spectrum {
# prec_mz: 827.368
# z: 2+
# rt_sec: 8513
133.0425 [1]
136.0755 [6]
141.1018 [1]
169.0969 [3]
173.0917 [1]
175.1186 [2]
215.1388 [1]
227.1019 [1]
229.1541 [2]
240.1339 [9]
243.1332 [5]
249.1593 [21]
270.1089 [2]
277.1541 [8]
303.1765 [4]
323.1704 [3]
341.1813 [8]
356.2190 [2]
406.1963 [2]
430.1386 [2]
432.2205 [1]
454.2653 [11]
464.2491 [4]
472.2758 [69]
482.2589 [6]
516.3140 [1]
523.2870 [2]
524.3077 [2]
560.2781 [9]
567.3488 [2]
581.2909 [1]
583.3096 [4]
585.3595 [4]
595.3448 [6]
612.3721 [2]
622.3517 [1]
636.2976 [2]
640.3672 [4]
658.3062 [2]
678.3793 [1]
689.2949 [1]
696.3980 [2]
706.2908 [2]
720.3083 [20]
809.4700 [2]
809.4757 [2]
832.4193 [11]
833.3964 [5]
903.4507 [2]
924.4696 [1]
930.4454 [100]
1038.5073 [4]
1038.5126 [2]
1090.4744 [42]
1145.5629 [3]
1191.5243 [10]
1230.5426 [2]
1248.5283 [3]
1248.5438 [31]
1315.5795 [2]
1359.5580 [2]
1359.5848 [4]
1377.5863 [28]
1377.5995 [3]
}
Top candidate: YIEGTC[Carbamidomethyl]PIC[Carbamidomethyl]GAEGAR
Certainty: near certain
Explained intensity: 60% | Bonds covered: 11 of 14 | Protein match: Methionine--tRNA ligase (metG, A0A6N2QV75) | Position in protein: 138-152 | Protein's organism: Schaalia odontolytica | Measured neutral mass: 1652.721 Da | Order not shown by the fragments: Y1-I2, G10-A11, G13-A14
Assigned peaks: {"y1": 175.1186, "y3": 303.1765, "y4": 432.2205, "y6": 560.2781, "y7": 720.3083, "y8": 833.3964, "y9": 930.4454, "y10": 1090.4744, "y11": 1191.5243, "y12": 1248.5438, "y13": 1377.5863, "y13^2": 689.2949, "b2": 277.1541, "b3": 406.1963, "y12-18": 1230.5426, "y13-18": 1359.5848, "b6-18": 706.2908, "a2": 249.1593, "int IE-28": 215.1388, "int IE": 243.1332, "imm(C(cam))": 133.0425, "imm(Y)": 136.0755}

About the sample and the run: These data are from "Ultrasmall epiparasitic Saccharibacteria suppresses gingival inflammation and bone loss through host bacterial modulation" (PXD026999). The material is from Schaalia odontolytica. Sample details: material: cell wall; medium: brain heart infusion (BHI) broth; time: 24 h growth; extract: mutanolysin-released cell wall proteins. Proteins were cut into peptides with trypsin. MS/MS acquired on Orbitrap Fusion.